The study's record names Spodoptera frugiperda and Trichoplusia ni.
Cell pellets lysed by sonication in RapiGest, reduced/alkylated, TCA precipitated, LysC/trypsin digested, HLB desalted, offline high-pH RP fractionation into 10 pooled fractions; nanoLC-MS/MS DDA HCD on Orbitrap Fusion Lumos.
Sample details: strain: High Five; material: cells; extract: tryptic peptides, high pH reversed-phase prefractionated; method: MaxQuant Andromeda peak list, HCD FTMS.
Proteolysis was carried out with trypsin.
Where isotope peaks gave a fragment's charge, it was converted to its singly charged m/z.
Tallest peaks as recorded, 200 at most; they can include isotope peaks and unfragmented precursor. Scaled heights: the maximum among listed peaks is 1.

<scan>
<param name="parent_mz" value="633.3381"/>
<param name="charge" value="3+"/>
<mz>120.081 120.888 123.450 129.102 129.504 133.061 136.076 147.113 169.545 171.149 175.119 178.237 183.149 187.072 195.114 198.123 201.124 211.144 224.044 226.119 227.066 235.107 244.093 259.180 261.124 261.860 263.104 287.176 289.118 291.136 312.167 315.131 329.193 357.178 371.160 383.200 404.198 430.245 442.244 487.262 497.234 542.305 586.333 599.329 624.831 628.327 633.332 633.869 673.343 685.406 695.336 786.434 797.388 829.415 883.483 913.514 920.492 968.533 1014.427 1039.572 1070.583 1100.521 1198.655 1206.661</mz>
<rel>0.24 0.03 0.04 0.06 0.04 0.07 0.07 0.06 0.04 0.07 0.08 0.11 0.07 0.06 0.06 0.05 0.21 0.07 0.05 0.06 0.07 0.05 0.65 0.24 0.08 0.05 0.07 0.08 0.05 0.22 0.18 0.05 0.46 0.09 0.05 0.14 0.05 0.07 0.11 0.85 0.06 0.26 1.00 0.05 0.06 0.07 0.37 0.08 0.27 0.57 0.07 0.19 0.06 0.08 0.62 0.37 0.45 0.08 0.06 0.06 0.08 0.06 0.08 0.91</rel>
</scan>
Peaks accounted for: 175.119 (y1 +R) | 329.193 (y3 +PG) | 430.245 (y4 +T) | 487.262 (y5 +G) | 586.333 (y6 +V) | 685.406 (y7 +V) | 913.514 (y9 +DI) | 244.093 (b2 +DQ) | 357.178 (b3 +I) | 628.327 (b6 +SAL) | 829.415 (b8 +NS) | 1100.521 (b11 +GVD) | 312.167 (y3-NH3) | 883.483 (y18-NH3²⁺) | 227.066 (b2-NH3) | 497.234 (b5-H2O) | 201.124 (IS internal)
Rank 1: DQISALNSGVDIVVGTPGR
Confidence: firm
PTMs: none
Theoretical neutral mass: 1896.9905 Da
Precursor mass error: +1.0 ppm
Explained intensity: 49%
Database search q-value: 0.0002
From protein: ATP-dependent RNA helicase (LOC113502953, A0A7E5WII5)
Residues: 329-347
Order taken from the database: D1-Q2, S4-L6, N7-S8, G9-V10, P17-G18